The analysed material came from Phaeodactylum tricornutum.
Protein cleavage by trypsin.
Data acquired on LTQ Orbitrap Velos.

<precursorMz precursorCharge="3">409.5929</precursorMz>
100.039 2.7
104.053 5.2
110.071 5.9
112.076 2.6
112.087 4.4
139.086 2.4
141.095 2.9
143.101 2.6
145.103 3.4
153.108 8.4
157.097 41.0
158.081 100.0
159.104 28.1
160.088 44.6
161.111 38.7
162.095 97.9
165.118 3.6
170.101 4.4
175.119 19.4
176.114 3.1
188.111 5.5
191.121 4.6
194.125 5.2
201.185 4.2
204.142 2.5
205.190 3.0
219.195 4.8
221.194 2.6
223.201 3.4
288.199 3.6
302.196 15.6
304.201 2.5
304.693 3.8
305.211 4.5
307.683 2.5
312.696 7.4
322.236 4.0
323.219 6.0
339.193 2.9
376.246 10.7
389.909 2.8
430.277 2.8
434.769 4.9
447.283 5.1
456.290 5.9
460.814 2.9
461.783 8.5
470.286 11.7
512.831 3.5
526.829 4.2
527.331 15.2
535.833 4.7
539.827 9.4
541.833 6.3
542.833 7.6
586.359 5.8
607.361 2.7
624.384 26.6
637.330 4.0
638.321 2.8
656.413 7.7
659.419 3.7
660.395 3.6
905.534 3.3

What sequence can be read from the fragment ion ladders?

With m/z 409.5929 and charge 3+, the precursor has a neutral mass of 1225.757 Da.

Start at 19.018 (water plus a proton) and follow the y series from the C-terminus:
y1 175.119: +156.101 = R
y2 288.199: +113.080 = L/I
y4 430.277: +142.078 = a gap consistent with A + A
y5 527.331: +97.054 = P
y6 624.384: +97.053 = P
From: last y ion; to: whole peptide (MH+); difference: 602.38 = a stretch that the mass alone does not identify

b series, N-terminal residue first, counted from a proton (1.007):
b1 376.246: +375.239 = A with the terminal +304.21
b2 447.283: +71.037 = A

The complement of y 624.384 lies 156.10 from b 447.283: R

Result: [iTRAQ8plex]-AARPP{142.078}LR, incomplete where a mass is shown. L stands for leucine or isoleucine, which have the same mass.

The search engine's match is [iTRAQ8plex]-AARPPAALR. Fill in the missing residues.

Gap 142.078 -> AA (142.074)
Peptide mass: 1225.756 Da (calculated).

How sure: 99%
What each peak is: 175.119: y1 +R, 288.199: y2 +L, 430.277: y4 +AA, 527.331: y5 +P, 624.384: y6 +P, 312.696: y6^2, 376.246: b1 +[iTRAQ8plex]-A, 447.283: b2 +A, 302.196: b3^2 +R, 434.769: b6^2 +PPA, 470.286: b7^2 +A, 526.829: b8^2 +L, 607.361: y6-NH3, 586.359: b3-NH3, 112.087: Imm-R-NH3, 305.211: tag ion